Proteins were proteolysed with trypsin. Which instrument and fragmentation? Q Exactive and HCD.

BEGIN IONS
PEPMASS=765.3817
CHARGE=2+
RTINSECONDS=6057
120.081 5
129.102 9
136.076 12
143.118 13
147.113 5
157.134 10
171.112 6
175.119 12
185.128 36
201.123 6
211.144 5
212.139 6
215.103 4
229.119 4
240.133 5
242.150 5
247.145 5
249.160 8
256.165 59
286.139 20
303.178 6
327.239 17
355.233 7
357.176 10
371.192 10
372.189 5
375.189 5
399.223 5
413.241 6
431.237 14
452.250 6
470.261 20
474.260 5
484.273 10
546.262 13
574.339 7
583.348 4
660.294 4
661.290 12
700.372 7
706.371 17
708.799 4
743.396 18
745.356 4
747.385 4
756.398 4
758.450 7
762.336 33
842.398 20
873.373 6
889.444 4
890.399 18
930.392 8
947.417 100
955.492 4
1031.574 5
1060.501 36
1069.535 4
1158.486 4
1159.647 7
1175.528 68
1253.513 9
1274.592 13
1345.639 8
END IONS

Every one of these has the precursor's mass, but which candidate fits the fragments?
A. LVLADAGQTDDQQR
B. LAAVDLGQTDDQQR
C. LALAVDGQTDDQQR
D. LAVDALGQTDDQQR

B, LAAVDLGQTDDQQR.

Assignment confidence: 99%
Annotation:
y1	175.119
y2	303.178
y3	431.237
y4	546.262
y5	661.290
y6	762.336
y7	890.399
y8	947.417
y9	1060.501
y10	1175.528
y11	1274.592
y12	1345.639
b2	185.128
b3	256.165
b4	355.233
b5	470.261
b6	583.348
y7-NH3	873.373
y8-NH3	930.392
b5-H2O	452.250
a2	157.134
a4	327.239
int AV-CO	143.118
int AV	171.112
int DL-CO	201.123
int VD	215.103
int DL	229.119
int AAV	242.150
int AVD	286.139
int AAVD	357.176
int AVDL	399.223